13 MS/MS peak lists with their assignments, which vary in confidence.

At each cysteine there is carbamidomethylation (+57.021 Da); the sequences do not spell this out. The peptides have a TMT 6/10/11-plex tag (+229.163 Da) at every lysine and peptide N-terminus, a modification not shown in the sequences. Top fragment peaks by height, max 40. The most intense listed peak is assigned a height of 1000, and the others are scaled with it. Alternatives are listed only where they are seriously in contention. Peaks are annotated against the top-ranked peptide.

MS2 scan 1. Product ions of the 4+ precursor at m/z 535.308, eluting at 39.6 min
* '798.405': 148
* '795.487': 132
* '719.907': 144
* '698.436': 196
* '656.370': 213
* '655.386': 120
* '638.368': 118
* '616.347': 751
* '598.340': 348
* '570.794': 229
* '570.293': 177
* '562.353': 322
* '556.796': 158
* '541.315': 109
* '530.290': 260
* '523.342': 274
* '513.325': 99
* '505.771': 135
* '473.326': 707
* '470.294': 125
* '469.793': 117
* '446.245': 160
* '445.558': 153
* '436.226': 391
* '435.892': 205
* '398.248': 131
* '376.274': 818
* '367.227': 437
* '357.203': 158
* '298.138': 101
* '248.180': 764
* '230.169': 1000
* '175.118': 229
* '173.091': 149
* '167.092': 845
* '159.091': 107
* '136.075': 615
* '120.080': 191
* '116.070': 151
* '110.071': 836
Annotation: 376.274 y1 +K, 562.353 y2 +W, 357.203 y6^3, 367.227 b1 +H, 469.793 b4^2 +VKD, 598.340 b6^2 +EQ, 110.071 imm(H), 159.091 imm(W), 230.169 intact tag, 470.294 b4^2 13C
Candidate sequences:
1) HVKDEQIEHWK at M+2: 98%

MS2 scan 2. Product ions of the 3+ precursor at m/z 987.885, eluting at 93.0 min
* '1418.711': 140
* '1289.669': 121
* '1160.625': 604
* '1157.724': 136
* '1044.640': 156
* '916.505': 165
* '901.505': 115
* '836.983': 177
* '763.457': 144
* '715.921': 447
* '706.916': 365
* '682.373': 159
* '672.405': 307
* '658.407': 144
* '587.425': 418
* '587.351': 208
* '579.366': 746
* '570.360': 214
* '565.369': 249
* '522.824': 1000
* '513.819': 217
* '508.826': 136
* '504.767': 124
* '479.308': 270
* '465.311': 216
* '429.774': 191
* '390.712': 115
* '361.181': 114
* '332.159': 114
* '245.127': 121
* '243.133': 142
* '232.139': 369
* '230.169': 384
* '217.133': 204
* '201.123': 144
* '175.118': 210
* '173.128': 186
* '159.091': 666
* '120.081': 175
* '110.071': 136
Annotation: 175.118 y1 +R, 232.139 y2 +G, 361.181 y3 +E, 587.351 y5 +LI, 916.505 y8 +SIE, 1160.625 y10 +PF, 1289.669 y11 +Q[Deamidated], 1418.711 y12 +E, 587.425 b1 +K, 429.774 b4^2 +PSS, 479.308 b5^2 +V, 1044.640 b6 +S, 522.824 b6^2, 1157.724 b7 +L, 579.366 b7^2, 672.405 b8^2 +W, 715.921 b9^2 +S, 836.983 b11^2 +LE, 901.505 b12^2 +Q[Deamidated], 513.819 b6-18^2, 570.360 b7-18^2, 706.916 b9-18^2, 763.457 b10-18^2, 173.128 internal SL-28, 201.123 internal SL, 217.133 internal PF-28, 243.133 internal LE, 245.127 internal PF, 332.159 internal PFS, 120.081 imm(F), 159.091 imm(W), 230.169 intact tag
Candidate sequences:
1) KPSSVSLWSLEQ[Deamidated]PFSIELIEGR: 98%

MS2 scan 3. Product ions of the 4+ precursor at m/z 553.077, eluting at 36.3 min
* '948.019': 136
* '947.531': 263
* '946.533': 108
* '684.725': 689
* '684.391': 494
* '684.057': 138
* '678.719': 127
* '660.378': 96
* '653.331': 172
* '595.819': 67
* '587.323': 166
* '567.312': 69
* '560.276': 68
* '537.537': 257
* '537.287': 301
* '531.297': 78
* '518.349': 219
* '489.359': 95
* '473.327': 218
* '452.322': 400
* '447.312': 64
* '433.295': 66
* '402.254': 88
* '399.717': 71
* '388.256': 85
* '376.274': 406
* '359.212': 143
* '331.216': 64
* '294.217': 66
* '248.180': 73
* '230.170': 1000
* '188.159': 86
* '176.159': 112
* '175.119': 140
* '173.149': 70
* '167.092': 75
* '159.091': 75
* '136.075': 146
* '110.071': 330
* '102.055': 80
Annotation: 376.274 y1 +K, 489.359 y2 +L, 452.322 y4^2 +GK, 294.217 b1^2 +K, 402.254 b3^2 +SE, 531.297 b5^2 +EE, 595.819 b6^2 +E, 653.331 b7^2 +D, 102.055 imm(E), 230.170 intact tag
Candidate sequences:
1) KSEEEEDGKLK at M+1: 99%

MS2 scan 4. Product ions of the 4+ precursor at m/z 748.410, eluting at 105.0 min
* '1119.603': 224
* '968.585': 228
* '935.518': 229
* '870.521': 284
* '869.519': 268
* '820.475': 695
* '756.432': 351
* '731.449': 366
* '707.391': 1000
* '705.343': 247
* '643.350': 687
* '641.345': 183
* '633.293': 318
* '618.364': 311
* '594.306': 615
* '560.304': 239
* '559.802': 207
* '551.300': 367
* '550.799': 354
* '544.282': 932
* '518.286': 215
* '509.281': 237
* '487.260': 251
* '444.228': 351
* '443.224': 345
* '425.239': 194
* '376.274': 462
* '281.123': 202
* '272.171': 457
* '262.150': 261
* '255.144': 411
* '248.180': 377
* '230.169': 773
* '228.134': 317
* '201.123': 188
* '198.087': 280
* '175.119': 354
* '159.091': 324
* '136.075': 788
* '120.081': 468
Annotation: 175.119 y1 +R, 272.171 y2 +P, 487.260 y4 +TN, 544.282 y5 +G, 643.350 y6 +V, 756.432 y7 +L, 869.519 y8 +L, 968.585 y9 +V, 594.306 b3 +SNY, 707.391 b4 +L, 820.475 b5 +L, 255.144 y2-17, 228.134 internal LN, 136.075 imm(Y), 230.169 intact tag, 870.521 y8 13C
Candidate sequences:
1) SNYLLNTTIAGVEEADVVLLVGTNPR at M+3: 90%

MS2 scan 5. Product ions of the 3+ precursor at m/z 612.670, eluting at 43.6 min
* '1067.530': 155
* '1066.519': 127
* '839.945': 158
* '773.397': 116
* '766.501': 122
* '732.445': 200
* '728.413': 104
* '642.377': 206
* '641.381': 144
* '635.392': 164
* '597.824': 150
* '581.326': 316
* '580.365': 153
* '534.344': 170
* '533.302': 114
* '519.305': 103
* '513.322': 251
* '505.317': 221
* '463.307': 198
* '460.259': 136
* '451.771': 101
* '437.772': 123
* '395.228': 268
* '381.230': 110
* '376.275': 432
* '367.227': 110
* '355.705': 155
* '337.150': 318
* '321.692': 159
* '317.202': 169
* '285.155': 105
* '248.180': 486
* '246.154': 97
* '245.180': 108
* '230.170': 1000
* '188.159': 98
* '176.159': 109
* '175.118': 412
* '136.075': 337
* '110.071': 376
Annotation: 376.275 y1 +K, 463.307 y2 +S, 534.344 y3 +A, 635.392 y4 +T, 732.445 y5 +P, 317.202 b1 +S, 513.322 b3 +PV, 641.381 b4 +Q, 728.413 b5 +S, 230.170 intact tag
Candidate sequences:
1) SPVQSAESSPTASK at M+2: 99%

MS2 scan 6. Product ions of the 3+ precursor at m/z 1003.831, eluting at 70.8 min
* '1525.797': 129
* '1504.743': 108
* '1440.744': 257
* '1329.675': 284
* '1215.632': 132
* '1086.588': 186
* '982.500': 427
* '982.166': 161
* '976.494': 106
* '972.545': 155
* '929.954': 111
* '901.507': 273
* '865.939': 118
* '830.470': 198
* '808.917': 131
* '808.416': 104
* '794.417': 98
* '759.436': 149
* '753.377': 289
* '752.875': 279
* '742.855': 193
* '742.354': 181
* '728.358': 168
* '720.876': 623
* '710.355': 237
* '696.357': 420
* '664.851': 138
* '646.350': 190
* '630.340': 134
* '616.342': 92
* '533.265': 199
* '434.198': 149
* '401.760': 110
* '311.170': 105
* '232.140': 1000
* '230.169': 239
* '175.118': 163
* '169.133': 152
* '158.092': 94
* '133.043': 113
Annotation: 175.118 y1 +R, 232.140 y2 +G, 434.198 y4 +SD, 533.265 y5 +V, 646.350 y6 +I, 759.436 y7 +L, 830.470 y8 +A, 901.507 y9 +A, 972.545 y10 +A, 1086.588 y11 +N, 1215.632 y12 +E, 1329.675 y13 +N, 1525.797 y15 +PV, 742.354 b10^2, 158.092 y1-17, 982.166 precursor-64^3, 1504.743 precursor^2, 311.170 internal PVN, 133.043 imm(C(cam)), 230.169 intact tag, 742.855 b10^2 13C, 982.500 precursor-64^3 13C
Candidate sequences:
1) TVRPFSM[Oxidation]VCCPVNENAAALIVSDGR at M+1: 98%

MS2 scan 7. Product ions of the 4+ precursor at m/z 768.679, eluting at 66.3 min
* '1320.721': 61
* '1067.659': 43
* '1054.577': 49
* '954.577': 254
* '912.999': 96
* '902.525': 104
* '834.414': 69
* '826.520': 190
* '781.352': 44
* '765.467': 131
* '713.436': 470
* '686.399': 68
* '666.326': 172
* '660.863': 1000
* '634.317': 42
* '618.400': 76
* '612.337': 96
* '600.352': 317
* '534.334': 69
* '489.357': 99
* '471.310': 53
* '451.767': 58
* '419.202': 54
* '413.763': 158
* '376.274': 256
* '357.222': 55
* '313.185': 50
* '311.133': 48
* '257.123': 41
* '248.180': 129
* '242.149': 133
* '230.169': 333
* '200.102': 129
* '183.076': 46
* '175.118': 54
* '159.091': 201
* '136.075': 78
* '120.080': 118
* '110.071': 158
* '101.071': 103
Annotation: 376.274 y1 +K, 489.357 y2 +L, 618.400 y3 +E, 765.467 y4 +F, 902.525 y5 +H, 451.767 y5^2, 612.337 y8^2 +PSH, 1320.721 y9 +P, 660.863 y9^2, 471.310 b2 +QL, 600.352 b3 +E, 713.436 b4 +I, 826.520 b5 +L, 954.577 b6 +Q, 1067.659 b7 +L, 200.102 internal AQ, 242.149 internal LQ, 257.123 internal AQG, 313.185 internal QLA, 419.202 internal PPSH, 101.071 imm(Q), 110.071 imm(H), 120.080 imm(F), 230.169 intact tag
Candidate sequences:
1) QLEILQLAQAQGLDPPSHHFELK at M+1: 95%

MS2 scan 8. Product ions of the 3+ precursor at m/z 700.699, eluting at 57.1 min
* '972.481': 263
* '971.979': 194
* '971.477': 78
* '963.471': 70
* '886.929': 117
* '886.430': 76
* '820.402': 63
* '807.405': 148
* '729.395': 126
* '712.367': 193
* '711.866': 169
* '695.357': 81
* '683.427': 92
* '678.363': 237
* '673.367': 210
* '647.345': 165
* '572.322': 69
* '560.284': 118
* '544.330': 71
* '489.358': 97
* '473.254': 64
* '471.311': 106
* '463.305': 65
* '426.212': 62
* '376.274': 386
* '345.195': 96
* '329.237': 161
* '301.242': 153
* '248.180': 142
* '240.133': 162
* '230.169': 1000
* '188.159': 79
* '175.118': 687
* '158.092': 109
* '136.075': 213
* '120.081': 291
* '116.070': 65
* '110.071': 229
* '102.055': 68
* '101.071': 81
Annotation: none made
Candidate sequences: no peptide assigned

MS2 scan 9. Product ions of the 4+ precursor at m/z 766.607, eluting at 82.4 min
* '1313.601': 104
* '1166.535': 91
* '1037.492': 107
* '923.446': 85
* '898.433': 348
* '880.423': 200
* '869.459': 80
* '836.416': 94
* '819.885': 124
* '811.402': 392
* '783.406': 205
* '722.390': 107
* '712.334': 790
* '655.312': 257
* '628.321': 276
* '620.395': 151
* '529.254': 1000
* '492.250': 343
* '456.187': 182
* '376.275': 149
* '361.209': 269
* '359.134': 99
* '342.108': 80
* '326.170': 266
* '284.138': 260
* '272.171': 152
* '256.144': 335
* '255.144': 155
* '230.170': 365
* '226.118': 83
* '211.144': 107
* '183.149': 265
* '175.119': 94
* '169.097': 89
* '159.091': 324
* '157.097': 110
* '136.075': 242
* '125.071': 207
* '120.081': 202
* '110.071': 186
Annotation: 175.119 y1 +R, 272.171 y2 +P, 529.254 y4 +PC, 628.321 y5 +V, 836.416 y7 +AH, 923.446 y8 +S, 1037.492 y9 +N, 1166.535 y10 +E, 1313.601 y11 +F, 819.885 y14^2 +PID, 361.209 b1 +M, 492.250 b2 +M, 655.312 b3 +Y, 712.334 b4 +G, 811.402 b5 +V, 898.433 b6 +S, 255.144 y2-17, 880.423 b6-18, 783.406 a5, 157.097 internal GV, 169.097 internal AP, 183.149 internal PI-28, 211.144 internal PI, 256.144 internal PW-28, 284.138 internal PW, 326.170 internal PID, 359.134 internal WGD, 456.187 internal PWGD, 110.071 imm(H), 120.081 imm(F), 136.075 imm(Y), 159.091 imm(W), 230.170 intact tag
Candidate sequences:
1) MMYGVSPWGDAPIDFENSAHVPCPR at M+1: 99%

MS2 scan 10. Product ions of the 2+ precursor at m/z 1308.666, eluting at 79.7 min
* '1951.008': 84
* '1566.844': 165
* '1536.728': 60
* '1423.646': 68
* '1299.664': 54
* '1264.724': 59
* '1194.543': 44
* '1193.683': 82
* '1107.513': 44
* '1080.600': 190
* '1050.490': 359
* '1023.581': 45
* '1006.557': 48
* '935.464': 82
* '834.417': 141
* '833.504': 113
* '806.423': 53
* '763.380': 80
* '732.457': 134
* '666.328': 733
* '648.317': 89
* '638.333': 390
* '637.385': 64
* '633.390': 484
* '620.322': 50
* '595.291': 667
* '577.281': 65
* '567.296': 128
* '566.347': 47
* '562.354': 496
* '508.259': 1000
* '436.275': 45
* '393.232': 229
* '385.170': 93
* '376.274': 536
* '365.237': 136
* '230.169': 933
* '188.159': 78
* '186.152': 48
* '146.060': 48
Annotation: 376.274 y1 +K, 562.354 y2 +W, 633.390 y3 +A, 732.457 y4 +V, 833.504 y5 +T, 1023.581 y6 +W[Trp->Kynurenin], 1080.600 y7 +G, 1193.683 y8 +L, 1264.724 y9 +A, 1566.844 y13, 1951.008 y17, 393.232 b1 +Y, 508.259 b2 +D, 595.291 b3 +S, 666.328 b4 +A, 763.380 b5 +P, 834.417 b6 +A, 935.464 b7 +T, 1050.490 b8 +D, 1107.513 b9 +G, 1194.543 b10 +S, 1423.646 b13 +GTA, 1536.728 b14 +L, 1006.557 y6-17, 577.281 b3-18, 648.317 b4-18, 365.237 a1, 567.296 a3, 638.333 a4, 806.423 a6, 1299.664 precursor-18^2, 385.170 internal PATD, 230.169 intact tag
Candidate sequences:
1) YDSAPATDGSGTALGW[Trp->Kynurenin]TVAWK: 90%

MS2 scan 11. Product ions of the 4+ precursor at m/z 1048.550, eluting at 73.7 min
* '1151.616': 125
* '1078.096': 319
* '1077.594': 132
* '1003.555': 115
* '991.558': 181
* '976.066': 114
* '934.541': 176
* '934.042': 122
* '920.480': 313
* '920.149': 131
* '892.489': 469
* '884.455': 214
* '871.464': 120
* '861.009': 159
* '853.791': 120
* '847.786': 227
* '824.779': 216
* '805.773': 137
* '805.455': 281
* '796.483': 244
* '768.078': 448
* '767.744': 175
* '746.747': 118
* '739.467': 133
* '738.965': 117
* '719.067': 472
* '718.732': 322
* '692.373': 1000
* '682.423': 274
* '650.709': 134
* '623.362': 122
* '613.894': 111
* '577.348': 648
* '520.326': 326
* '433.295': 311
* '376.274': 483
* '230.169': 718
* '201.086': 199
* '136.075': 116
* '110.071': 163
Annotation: 376.274 y1 +K, 433.295 y2 +G, 520.326 y3 +S, 577.348 y4 +G, 692.373 y5 +N[Deamidated], 805.455 y6 +L, 892.489 y7 +S, 991.558 y8 +V, 613.894 b8^2, 682.423 b9^2 +H, 738.965 b10^2 +I, 796.483 b11^2 +D, 934.042 b13^2 +QF, 1077.594 b16^2 +TAD, 718.732 b16^3, 767.744 b17^3 +M[Oxidation], 920.149 b22^3, 201.086 internal AE, 110.071 imm(H), 230.169 intact tag, 719.067 b16^3 13C, 739.467 b10^2 13C, 768.078 b17^3 13C, 920.480 b22^3 13C, 934.541 b13^2 13C, 1078.096 b16^2 13C
Candidate sequences:
1) TIGTKPVAHIDQFTADM[Oxidation]LGSAELAEEVSLN[Deamidated]GSGK: 90%

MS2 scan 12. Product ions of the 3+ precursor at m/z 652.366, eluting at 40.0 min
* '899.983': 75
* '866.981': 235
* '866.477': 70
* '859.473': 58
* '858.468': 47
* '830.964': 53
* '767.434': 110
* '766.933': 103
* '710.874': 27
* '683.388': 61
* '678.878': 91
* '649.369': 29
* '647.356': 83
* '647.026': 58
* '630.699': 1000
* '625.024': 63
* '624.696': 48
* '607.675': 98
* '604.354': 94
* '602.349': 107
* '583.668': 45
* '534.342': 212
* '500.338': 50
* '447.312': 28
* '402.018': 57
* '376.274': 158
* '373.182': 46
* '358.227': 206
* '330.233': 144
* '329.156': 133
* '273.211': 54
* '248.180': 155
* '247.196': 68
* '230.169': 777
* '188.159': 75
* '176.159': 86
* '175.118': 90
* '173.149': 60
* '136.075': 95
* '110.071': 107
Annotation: 376.274 y1 +K, 447.312 y2 +A, 534.342 y3 +S, 649.369 y4 +D, 604.354 y7^2 +SNK, 358.227 b1 +Q, 710.874 b8^2, 683.388 b4-64, 330.233 a1, 630.699 precursor-64^3, 230.169 intact tag
Candidate sequences:
1) QM[Oxidation]LESNKDSAK at M+1: 99%

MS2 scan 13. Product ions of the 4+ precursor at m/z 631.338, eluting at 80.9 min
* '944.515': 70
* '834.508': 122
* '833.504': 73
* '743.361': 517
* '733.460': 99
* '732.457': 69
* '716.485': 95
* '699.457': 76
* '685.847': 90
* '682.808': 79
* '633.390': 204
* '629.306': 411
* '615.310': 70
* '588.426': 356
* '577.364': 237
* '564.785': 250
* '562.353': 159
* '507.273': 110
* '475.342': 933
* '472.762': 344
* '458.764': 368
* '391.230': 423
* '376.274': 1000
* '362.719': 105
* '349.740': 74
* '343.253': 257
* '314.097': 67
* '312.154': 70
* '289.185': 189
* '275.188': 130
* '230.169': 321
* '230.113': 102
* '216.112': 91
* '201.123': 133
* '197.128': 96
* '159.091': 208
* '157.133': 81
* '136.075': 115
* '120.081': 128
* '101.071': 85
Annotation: none made
Candidate sequences: not identified

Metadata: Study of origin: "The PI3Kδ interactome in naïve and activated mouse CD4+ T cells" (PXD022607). The sample under study is from Mus musculus. Recorded for this sample: material: CD4+ T cell blasts; extract: streptavidin affinity purification; mixed: p110δ-AviTag vs control pull-down, unstimulated vs TCR-stimulated. Protease for the digest: trypsin. Mass spectrometer Q Exactive Plus, fragmentation HCD.